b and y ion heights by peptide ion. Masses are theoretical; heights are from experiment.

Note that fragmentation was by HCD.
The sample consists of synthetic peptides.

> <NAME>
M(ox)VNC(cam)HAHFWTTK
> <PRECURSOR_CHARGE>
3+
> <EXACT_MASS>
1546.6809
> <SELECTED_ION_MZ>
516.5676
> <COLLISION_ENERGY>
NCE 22
147.11 / 7 = y1 | 247.11 / 13 = b2 | 248.16 / 1 = y2 |
329.63 / 2 = b5++ | 361.15 / 2 = b3 | 365.14 / 2 = b6++ |
410.21 / 4 = y6++ | 433.67 / 7 = b7++ | 445.73 / 4 = y7++ |
514.26 / 5 = y8++ | 535.29 / 4 = y4 | 594.27 / 10 = y9++ |
600.25 / 1 = b9++ | 650.77 / 2 = b10++ | 651.30 / 100 = y10++ |
682.36 / 7 = y5 | 700.83 / 18 = y11++ | 729.28 / 1 = b6 |
819.41 / 4 = y6
END

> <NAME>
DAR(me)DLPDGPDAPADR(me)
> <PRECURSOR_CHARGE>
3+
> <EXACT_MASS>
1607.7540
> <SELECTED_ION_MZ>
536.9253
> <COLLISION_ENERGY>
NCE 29
189.13 / 13 = y1 | 236.63 / 25 = y4++ | 272.15 / 3 = y5++ |
304.16 / 2 = y2 | 341.68 / 5 = b6++ | 357.19 / 2 = b3 |
375.20 / 11 = y3 | 378.19 / 28 = y7++ | 406.70 / 4 = y8++ |
427.70 / 6 = b8++ | 472.25 / 100 = y4 | 476.23 / 2 = b9++ |
512.74 / 7 = y10++ | 533.74 / 5 = b10++ | 543.29 / 30 = y5 |
569.26 / 3 = b11++ | 585.30 / 61 = b5 | 658.32 / 27 = y6 |
682.35 / 3 = b6 | 755.37 / 10 = y7 | 797.38 / 30 = b7 |
812.39 / 8 = y8 | 854.40 / 41 = b8 | 927.42 / 5 = y9 |
1066.48 / 7 = b10 | 1137.52 / 3 = b11
END

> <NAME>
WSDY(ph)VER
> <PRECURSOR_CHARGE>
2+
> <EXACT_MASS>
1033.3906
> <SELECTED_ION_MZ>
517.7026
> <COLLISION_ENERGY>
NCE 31
175.12 / 20 = y1 | 274.12 / 4 = b2 | 304.16 / 15 = y2 |
381.15 / 1 = y5++ | 403.23 / 12 = y3 | 424.66 / 2 = y6++ |
646.26 / 27 = y4 | 761.29 / 49 = y5 | 848.32 / 100 = y6
END